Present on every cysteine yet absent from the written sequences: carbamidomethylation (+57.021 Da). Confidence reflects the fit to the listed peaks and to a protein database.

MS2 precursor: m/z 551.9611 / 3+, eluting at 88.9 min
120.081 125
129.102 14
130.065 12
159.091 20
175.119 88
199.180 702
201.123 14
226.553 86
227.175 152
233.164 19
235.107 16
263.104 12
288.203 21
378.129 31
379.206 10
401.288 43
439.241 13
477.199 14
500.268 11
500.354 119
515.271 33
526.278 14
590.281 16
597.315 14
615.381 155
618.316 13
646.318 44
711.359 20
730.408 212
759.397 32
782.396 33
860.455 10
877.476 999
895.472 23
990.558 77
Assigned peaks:
y(1): 175.119
y(3): 379.206
y(4): 526.278
y(5): 597.315
y(6): 711.359
y(7): 782.396
y(8): 895.472
b(4): 515.271
b(5): 646.318
b(6): 759.397
a(5): 618.316
F immonium: 120.081
Shortlist: {"RFPNMLIANAFGFR": "90%"}
Modified residues: none
Formula: C77H116N22O17S
Bonds covered: 9 of 13
Organism: Fervidobacterium pennivorans
Observed mass: 1652.861 Da

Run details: Sample origin: Fervidobacterium pennivorans DSM 9078. Experimental condition: strain: DSM 9078; genome: CP003260. The enzyme used for digestion was trypsin. Instrument: Orbitrap Exploris 480.